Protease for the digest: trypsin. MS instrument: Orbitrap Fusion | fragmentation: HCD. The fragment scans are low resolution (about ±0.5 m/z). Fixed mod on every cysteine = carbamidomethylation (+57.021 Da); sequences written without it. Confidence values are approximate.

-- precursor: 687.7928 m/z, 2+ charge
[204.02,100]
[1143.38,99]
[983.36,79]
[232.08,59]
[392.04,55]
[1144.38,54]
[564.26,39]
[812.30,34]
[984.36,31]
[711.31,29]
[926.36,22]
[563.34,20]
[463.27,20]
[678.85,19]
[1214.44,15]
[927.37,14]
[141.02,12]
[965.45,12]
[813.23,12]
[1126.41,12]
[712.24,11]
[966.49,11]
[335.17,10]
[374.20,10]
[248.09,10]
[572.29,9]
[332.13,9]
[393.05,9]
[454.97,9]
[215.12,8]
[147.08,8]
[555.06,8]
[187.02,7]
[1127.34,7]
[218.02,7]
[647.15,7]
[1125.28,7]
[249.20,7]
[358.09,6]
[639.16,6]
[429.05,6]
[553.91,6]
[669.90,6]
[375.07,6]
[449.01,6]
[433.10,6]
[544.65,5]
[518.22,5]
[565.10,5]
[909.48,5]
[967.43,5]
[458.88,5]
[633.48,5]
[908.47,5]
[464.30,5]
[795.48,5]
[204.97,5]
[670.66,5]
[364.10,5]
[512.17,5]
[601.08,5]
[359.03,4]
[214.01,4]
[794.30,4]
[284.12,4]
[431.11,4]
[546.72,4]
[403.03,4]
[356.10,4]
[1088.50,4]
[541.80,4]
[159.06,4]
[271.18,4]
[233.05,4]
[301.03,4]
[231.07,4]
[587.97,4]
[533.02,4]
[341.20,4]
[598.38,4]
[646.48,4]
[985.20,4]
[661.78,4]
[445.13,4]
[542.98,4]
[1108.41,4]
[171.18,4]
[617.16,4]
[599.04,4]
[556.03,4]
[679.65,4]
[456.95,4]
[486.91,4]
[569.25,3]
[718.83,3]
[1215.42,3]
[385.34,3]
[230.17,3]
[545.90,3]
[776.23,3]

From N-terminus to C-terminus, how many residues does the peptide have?
It has 13 residues.

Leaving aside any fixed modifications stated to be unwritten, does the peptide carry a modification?
The answer is no.

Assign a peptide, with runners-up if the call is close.
CACGNTFTAGSTK
Estimated confidence: confident, 99%

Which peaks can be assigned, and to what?
204.02 (a2), 1143.38 (y11), 983.36 (y10), 232.08 (b2), 392.04 (b3 or y4), 1144.38 (y11 M+1), 564.26 (y6), 812.30 (y8), 984.36 (y10 M+1), 711.31 (y7), 926.36 (y9), 563.34 (b5 or y11-H2O++), 463.27 (y5), 678.85 (p-H2O++), 1214.44 (y12), 927.37 (y9 M+1), 965.45 (y10-H2O or b9-H2O), 813.23 (y8 M+1), 1126.41 (y11-NH3), 712.24 (y7 M+1), 335.17 (y3), 374.20 (y4-H2O or b3-H2O), 248.09 (y2), 572.29 (y11++), 147.08 (y1), 647.15 (b6-NH3), 449.01 (b4), 565.10 (y6 M+1), 908.47 (y9-H2O), 464.30 (y5 M+1), 364.10 (a3), 214.01 (b2-H2O), 431.11 (b4-H2O), 231.07 (y2-NH3), 445.13 (y5-H2O), 1215.42 (y12 M+1), 230.17 (y2-H2O)